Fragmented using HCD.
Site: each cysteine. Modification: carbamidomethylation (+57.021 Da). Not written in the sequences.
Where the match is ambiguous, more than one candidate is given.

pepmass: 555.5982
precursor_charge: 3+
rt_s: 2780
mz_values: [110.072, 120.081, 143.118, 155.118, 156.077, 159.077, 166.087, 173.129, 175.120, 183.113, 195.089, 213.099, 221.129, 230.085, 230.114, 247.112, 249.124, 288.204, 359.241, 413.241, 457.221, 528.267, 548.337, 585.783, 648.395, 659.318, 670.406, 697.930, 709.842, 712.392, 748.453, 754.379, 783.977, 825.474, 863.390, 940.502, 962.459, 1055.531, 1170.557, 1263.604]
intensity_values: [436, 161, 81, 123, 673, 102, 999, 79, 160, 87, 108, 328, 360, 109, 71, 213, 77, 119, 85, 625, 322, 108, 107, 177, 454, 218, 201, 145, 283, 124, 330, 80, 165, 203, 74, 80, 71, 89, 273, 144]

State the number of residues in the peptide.
14 amino acid residues.

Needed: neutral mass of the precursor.
First m/z − 1.00728, then × 3: 1663.773 Da.

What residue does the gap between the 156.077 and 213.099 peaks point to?
The separation is 57.022, consistent with glycine (G) at residue mass 57.021.

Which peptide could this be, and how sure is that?
1. VM(+15.99)TFDDDIRVPFGH - 99%

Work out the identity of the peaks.
110.072 immonium H, 120.081 immonium F, 156.077 y1, 183.113 b2-CH4SO, 195.089 y2-H2O, 213.099 y2, 221.129 int TF-CO, 247.112 b2, 249.124 int TF, 413.241 y7^2, 457.221 y4, 528.267 y9^2, 585.783 y10^2, 659.318 y11^2, 709.842 y12^2, 712.392 y6, 825.474 y7, 940.502 y8, 1055.531 y9, 1170.557 y10

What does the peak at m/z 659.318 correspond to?
Assignment for m/z 659.318: y11^2, i.e. the last 11 residues (FDDDIRVPFGH), charge 2+.

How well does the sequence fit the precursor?
The calculated m/z comes out at 555.5961, for an error of +3.8 ppm.

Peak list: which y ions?
y1, y2, y4, y6, y7, y8, y9, y10, y11 and y12.

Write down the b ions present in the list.
b2.